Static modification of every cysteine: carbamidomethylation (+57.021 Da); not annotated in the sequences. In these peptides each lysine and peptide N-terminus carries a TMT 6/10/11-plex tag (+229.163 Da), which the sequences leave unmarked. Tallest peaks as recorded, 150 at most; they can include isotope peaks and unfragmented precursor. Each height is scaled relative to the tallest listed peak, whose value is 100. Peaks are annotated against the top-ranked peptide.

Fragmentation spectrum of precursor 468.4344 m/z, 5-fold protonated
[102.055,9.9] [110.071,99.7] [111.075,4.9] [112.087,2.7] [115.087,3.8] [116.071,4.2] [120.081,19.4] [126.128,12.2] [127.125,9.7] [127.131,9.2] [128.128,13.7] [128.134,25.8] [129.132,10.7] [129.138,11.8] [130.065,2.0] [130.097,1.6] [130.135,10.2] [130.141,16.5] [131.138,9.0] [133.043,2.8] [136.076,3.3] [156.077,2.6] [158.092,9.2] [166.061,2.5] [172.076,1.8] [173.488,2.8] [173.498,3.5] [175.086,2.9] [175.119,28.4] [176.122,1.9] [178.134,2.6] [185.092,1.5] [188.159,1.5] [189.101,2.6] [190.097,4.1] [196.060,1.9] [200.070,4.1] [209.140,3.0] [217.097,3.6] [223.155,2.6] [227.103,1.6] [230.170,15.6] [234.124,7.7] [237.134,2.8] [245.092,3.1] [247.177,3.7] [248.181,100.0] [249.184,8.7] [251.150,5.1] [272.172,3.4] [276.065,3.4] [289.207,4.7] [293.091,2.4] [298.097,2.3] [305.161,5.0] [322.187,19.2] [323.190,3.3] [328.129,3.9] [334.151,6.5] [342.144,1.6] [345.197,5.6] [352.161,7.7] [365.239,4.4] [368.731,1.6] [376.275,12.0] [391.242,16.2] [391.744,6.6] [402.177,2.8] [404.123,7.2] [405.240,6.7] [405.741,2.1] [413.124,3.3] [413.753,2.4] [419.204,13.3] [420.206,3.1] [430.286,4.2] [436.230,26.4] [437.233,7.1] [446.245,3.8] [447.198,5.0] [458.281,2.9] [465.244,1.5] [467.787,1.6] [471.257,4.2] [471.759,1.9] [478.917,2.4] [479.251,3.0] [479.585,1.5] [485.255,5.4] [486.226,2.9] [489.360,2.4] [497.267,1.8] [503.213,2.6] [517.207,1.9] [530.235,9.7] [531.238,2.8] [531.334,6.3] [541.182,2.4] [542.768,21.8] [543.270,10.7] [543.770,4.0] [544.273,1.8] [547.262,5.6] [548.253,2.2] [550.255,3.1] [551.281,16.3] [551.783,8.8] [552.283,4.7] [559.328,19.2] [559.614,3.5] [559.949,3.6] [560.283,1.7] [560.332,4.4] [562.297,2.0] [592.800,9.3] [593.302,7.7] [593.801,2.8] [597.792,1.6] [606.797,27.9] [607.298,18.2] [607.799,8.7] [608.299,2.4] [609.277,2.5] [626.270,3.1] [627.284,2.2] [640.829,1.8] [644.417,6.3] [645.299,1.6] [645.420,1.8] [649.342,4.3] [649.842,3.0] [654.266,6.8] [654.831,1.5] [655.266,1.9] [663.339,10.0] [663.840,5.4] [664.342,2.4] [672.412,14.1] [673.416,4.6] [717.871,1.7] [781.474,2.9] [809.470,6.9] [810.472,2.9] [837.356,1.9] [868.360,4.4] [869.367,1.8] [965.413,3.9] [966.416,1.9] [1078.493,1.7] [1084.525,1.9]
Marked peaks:
m/z 102.055: imm(E)
m/z 110.071: imm(H)
m/z 111.075: imm(H)+i
m/z 112.087: imm(R-NH3)
m/z 120.081: imm(F)
m/z 126.128: tag reporter
m/z 127.125: tag reporter
m/z 127.131: tag reporter
m/z 128.128: tag reporter
m/z 128.134: tag reporter
m/z 129.132: tag reporter
m/z 129.138: tag reporter
m/z 130.135: tag reporter
m/z 130.141: tag reporter
m/z 131.138: tag reporter
m/z 133.043: imm(C(cam))
m/z 158.092: y1-NH3
m/z 175.119: y1
m/z 176.122: y1+i
m/z 209.140: internal-HV-CO
m/z 223.155: internal-LH-CO
m/z 227.103: internal-PE
m/z 230.170: cleaved tag
m/z 237.134: internal-HV
m/z 251.150: internal-LH
m/z 276.065: internal-CD
m/z 298.097: internal-HC
m/z 305.161: y2-NH3
m/z 322.187: y2
m/z 323.190: y2+i
m/z 352.161: internal-HVD
m/z 404.123: internal-CDQ
m/z 405.240: b5(2+)
m/z 405.741: b5(2+)+i
m/z 413.124: internal-HCD
m/z 419.204: y3-NH3
m/z 420.206: y3-NH3+i
m/z 430.286: b2
m/z 436.230: y3
m/z 437.233: y3+i
m/z 465.244: internal-LHVD
m/z 485.255: b6(2+)
m/z 517.207: internal-CDQL
m/z 531.334: a3
m/z 541.182: internal-HCDQ
m/z 542.768: b7(2+)
m/z 543.270: b7(2+)+i
m/z 543.770: b7(2+)+2i
m/z 544.273: b7(2+)+3i
m/z 547.262: y4-H2O
m/z 559.328: b3
m/z 559.614: b12(3+)
m/z 559.949: b12(3+)+i
m/z 560.283: b12(3+)+2i
m/z 597.792: b8-H2O(2+)
m/z 606.797: b8(2+)
m/z 607.298: b8(2+)+i
m/z 607.799: b8(2+)+2i
m/z 608.299: b8(2+)+3i
m/z 644.417: a4
m/z 645.299: y5-NH3
m/z 645.420: a4+i
m/z 654.831: b9-NH3(2+)
m/z 663.339: b9(2+)
m/z 663.840: b9(2+)+i
m/z 664.342: b9(2+)+2i
m/z 672.412: b4
m/z 673.416: b4+i
m/z 781.474: a5
m/z 809.470: b5
m/z 810.472: b5+i
m/z 1084.525: b7
Sequence: LSELHCDQLHVDPENFR
Confidence: firm, 99%
Next best: none
PTMs: only the fixed ones; Monoisotopic mass: 2337.1375 Da; Mass error: -0.8 ppm; Cleavages seen: 12 of 16

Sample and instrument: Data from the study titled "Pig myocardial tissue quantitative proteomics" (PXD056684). The sample originates from Sus scrofa domesticus. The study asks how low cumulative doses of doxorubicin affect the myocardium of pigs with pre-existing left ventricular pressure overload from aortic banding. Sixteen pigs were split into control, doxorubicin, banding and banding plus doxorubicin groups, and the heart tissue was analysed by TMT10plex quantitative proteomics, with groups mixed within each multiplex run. The protein sample was treated with trypsin for digestion. Data were collected with HCD fragmentation on Orbitrap Fusion.